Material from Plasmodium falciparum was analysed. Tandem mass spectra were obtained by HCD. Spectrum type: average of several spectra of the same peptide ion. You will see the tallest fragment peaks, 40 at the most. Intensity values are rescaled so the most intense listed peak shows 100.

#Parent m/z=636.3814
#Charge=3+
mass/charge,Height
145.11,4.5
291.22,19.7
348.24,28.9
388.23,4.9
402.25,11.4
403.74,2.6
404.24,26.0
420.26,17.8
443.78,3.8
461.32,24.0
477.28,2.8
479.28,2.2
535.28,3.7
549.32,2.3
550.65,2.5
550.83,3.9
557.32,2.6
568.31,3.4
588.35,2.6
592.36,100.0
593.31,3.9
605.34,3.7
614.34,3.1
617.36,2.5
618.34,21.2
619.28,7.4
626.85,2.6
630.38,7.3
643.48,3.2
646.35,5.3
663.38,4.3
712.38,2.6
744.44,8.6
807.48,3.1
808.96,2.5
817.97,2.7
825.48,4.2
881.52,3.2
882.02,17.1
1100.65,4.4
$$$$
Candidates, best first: {"[iTRAQ4plex]-LLK[iTRAQ4plex]ENVDK[iTRAQ4plex]DEK[iTRAQ4plex]": "99%"}
Mods: an iTRAQ 4-plex tag on the N-terminus, an iTRAQ 4-plex tag on K3, an iTRAQ 4-plex tag on K8 and an iTRAQ 4-plex tag on K11
Formula: C73[13C]12H147N19[15N]4O25
Bond coverage: 8 of 10
Order taken from the database: L2-K3, V6-D7
Matched peaks: cleaved tag at 145.11, y(1) at 291.22, y(2)-H2O at 402.25, y(4)^2+ at 404.24, y(2) at 420.26, b(5)^2+ at 443.78, y(3) at 535.28, y(10)^3+ at 550.65, b(7)^2+ at 550.83, y(7)^2+ at 568.31, precursor-H2O^3+ at 630.38, b(3) at 643.48, b(9)^2+ at 744.44, y(4) at 807.48, b(10)^2+ at 808.96, y(10)^2+ at 825.48, b(7) at 1100.65